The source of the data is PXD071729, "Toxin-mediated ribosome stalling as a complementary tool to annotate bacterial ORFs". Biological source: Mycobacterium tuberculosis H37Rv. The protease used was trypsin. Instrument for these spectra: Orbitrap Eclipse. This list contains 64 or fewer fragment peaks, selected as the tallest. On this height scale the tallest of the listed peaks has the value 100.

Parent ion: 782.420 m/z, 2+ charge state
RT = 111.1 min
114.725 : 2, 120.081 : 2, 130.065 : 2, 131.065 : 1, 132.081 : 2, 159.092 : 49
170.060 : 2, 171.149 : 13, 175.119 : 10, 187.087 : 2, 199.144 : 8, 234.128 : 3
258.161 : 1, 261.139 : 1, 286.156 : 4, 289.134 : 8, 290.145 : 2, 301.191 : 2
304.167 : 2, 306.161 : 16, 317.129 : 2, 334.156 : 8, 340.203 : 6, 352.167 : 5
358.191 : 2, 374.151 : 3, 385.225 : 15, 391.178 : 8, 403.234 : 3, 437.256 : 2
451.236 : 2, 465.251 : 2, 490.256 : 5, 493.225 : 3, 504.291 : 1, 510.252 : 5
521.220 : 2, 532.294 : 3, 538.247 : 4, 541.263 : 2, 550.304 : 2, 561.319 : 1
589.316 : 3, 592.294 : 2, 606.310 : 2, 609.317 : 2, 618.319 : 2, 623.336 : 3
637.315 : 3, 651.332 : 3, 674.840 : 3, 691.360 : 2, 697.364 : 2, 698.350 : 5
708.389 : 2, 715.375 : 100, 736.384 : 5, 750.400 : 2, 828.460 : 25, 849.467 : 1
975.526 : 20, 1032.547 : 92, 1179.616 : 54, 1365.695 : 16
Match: VVWFGFIPQSIDR [0.99]
Modifications: none
Cleavages seen: 10 of 12
Organism: Mycobacterium tuberculosis
Measured neutral mass: 1562.825 Da
Stretches of unproven order: Q9-S10
Annotated peaks:
715.375,y(6)
1032.547,y(9)
1179.616,y(10)
159.092,imm. W
828.460,y(7)
975.526,y(8)
306.161,internal WF-CO
1365.695,y(11)
385.225,b(3)
171.149,a(2)
175.119,y(1)
199.144,b(2)
334.156,internal WF
391.178,internal WFG
698.350,y(6)-NH3
352.167,internal FGF
736.384,b(6)
286.156,internal VW
538.247,internal WFGF
532.294,b(4)
589.316,b(5)
403.234,y(3)
674.840,y(11)-NH3 2+
290.145,y(2)
358.191,y(6) 2+
708.389,a(6)
465.251,internal FGFI
120.081,imm. F
541.263,internal PQSID
618.319,y(5)
697.364,y(6)-H2O
561.319,a(5)
258.161,internal VW-CO
849.467,b(7)